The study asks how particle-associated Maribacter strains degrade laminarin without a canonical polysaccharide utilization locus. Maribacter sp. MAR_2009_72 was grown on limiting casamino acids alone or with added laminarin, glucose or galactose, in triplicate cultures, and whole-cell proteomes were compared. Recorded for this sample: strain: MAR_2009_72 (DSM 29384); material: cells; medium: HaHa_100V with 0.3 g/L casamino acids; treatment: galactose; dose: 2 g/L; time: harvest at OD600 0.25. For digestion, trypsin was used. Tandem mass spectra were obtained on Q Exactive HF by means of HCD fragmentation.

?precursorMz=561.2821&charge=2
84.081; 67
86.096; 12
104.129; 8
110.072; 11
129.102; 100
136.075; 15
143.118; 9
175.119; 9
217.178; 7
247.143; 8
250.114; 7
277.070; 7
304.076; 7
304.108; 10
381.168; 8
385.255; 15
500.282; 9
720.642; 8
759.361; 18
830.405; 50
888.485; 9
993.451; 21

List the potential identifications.
KYAGSDDLPR
Conf.: confident, 99%
Other possibilities: n/a

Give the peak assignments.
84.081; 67 imm. K-NH3
86.096; 12 imm. L/I
104.129; 8 n/a
110.072; 11 n/a
129.102; 100 n/a
136.075; 15 imm. Y
143.118; 9 n/a
175.119; 9 y1
217.178; 7 n/a
247.143; 8 n/a
250.114; 7 n/a
277.070; 7 n/a
304.076; 7 n/a
304.108; 10 n/a
381.168; 8 n/a
385.255; 15 y3
500.282; 9 y4
720.642; 8 n/a
759.361; 18 y7
830.405; 50 y8
888.485; 9 n/a
993.451; 21 n/a

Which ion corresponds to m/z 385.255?
m/z 385.255: y3, the last 3 residues (LPR), charge 1+.

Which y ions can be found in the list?
y1, y3, y4, y7 and y8.